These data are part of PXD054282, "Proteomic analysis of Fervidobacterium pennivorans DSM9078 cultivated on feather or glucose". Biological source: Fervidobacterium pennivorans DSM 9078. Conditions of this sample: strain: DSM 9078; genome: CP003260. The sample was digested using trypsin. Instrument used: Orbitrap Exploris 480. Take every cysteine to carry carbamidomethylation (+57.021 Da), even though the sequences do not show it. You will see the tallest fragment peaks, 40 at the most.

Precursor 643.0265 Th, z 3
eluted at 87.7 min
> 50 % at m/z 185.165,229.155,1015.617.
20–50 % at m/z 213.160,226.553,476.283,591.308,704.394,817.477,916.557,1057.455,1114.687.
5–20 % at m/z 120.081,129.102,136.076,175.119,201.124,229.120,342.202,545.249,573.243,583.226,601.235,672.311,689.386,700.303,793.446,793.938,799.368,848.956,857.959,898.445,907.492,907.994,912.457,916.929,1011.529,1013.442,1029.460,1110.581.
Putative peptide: LVEYGNHVVVLLDSLTR
Reliability: 99%
Other contenders: none
Modified residues: none | Explained intensity: 64% | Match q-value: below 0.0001 | Protein: Transcription termination factor Rho (rho, H9UBJ4) | Taxon: Fervidobacterium pennivorans | Precursor neutral mass: 1926.058 Da | Stretches of unproven order: Y4-H7, S14-T16
Fragment annotation: y1 (175.119) | y4 (476.283) | y5 (591.308) | y6 (704.394) | y7 (817.477) | y8 (916.557) | y9 (1015.617) | y10 (1114.687) | y14^2 (793.446) | y15^2 (857.959) | y16^2 (907.492) | b2 (213.160) | b3 (342.202) | b8 (912.457) | b9 (1011.529) | y15-18^2 (848.956) | a2 (185.165) | int(SL) (201.124) | int(VE) (229.120) | imm Y (136.076) | y16^2 M+1 (907.994)